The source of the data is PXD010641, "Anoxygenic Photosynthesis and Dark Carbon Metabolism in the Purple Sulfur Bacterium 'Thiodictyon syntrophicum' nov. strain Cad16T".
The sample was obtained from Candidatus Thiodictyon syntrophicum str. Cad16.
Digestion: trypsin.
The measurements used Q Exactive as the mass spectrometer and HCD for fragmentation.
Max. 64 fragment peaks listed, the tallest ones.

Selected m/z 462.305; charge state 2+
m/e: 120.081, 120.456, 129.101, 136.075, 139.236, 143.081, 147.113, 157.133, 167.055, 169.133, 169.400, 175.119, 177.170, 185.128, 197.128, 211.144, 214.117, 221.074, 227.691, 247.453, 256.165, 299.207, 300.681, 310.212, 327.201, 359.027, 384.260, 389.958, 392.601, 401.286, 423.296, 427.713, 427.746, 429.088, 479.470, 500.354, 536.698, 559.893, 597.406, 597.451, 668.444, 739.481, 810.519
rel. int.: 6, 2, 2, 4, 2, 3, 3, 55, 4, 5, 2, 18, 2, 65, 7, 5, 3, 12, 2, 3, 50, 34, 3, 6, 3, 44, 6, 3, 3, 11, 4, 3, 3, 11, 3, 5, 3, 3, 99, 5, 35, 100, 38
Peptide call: LAAAPVLIR (secure)
PTMs: none
Molecular formula: C43H78N12O10
Intensity explained: 80%
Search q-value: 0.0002
Neutral mass: 922.595 Da
Order taken from the database: none
Peak annotations: 143.081 internal AA | 157.133 a2+ | 169.133 internal PV-CO | 175.119 y1+ | 185.128 b2+ | 197.128 internal PV | 214.117 internal AAA | 256.165 b3+ | 299.207 y5++ | 310.212 internal PVL | 327.201 b4+ | 384.260 y3-NH3+ | 401.286 y3+ | 423.296 internal PVLI | 500.354 y4+ | 597.406 y5+ | 668.444 y6+ | 739.481 y7+ | 810.519 y8+